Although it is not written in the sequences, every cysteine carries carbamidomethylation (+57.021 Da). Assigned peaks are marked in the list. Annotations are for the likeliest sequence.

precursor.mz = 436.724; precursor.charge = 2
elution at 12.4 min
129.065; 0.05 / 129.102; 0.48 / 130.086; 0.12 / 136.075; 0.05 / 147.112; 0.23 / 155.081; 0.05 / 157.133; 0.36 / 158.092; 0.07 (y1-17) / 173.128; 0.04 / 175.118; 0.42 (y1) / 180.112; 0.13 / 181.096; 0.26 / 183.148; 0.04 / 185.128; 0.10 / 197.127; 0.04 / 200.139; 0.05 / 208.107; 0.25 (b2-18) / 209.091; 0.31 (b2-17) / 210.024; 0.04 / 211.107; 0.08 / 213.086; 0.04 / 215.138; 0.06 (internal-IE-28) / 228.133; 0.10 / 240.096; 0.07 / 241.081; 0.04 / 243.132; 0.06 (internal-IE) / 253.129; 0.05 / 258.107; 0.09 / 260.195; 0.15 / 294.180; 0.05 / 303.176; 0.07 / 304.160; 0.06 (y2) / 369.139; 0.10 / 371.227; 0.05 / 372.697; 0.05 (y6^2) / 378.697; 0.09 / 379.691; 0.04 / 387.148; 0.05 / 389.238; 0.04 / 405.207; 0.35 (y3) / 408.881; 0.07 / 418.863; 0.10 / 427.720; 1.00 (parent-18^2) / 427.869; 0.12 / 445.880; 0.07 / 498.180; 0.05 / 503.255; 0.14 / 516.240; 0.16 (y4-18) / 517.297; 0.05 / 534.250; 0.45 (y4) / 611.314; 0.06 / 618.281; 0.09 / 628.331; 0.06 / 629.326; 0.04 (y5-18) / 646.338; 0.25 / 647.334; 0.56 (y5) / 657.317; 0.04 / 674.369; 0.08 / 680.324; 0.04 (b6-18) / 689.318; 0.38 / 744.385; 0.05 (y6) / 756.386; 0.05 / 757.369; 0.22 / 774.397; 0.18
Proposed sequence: QPIETER
Confidence in the match: 99%
Could also be: nothing close
Chemical formula: C36H61N11O14; Calculated monoisotopic mass: 871.4399 Da; Backbone bonds with an ion: 6 of 6; Order not shown by the fragments: none

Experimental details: Sample from Mus musculus. Sample details: strain: C57BL/6J; material: quadriceps muscle; extract: multiplexed kinase inhibitor bead enrichment. The sample was digested using trypsin. The fragmentation method was HCD, and the measurements were made on Q Exactive HF.